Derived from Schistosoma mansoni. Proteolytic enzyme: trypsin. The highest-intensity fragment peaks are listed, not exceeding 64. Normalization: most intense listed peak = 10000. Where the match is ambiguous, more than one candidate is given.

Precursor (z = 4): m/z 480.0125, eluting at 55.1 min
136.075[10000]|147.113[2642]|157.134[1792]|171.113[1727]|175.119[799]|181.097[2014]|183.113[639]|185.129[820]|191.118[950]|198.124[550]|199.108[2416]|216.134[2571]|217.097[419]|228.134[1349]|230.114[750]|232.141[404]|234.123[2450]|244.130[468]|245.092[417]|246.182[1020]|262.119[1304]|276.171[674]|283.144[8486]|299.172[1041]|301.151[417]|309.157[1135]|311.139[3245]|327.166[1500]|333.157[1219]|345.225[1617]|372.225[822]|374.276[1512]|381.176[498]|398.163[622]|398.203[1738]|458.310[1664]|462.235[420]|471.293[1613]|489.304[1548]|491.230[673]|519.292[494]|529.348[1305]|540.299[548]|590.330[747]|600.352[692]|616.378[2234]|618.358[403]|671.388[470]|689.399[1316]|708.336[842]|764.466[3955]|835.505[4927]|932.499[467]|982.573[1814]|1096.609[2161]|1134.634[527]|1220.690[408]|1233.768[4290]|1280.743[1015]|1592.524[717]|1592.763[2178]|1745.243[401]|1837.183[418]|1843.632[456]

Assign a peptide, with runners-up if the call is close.
YFPTQALNFAFKDKVK
Estimated confidence: 99%
Could also be: none close

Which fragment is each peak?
[(136.075, "immonium Y"), (147.113, "y1"), (157.134, "internal-AL-CO"), (171.113, "internal-PT-CO"), (181.097, "internal-PT-H2O"), (185.129, "internal-AL"), (199.108, "internal-PT"), (216.134, "internal-KD-CO"), (228.134, "internal-LN"), (230.114, "internal-TQ"), (234.123, "internal-NF-CO"), (244.130, "internal-KD"), (246.182, "y2"), (262.119, "internal-NF"), (276.171, "internal-FK"), (283.144, "a2"), (299.172, "internal-ALN"), (301.151, "internal-TQA"), (309.157, "internal-PTQ-H2O"), (311.139, "b2"), (327.166, "internal-PTQ"), (333.157, "internal-NFA"), (372.225, "internal-KDK"), (374.276, "y3"), (398.203, "internal-PTQA"), (462.235, "internal-AFKD"), (471.293, "y4-H2O"), (489.304, "y4"), (491.230, "b4-H2O"), (519.292, "internal-FKDK"), (540.299, "y9-NH3 2+"), (708.336, "b6"), (764.466, "y6"), (835.505, "y7"), (982.573, "y8"), (1096.609, "y9"), (1280.743, "y11")]

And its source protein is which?
ADP/ATP translocase (A0A3Q0KI71), residues 87 to 102; number of other genes with the same peptide: 1.

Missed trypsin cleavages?
Yes, 2; the enzyme did not cut after K12 and K14.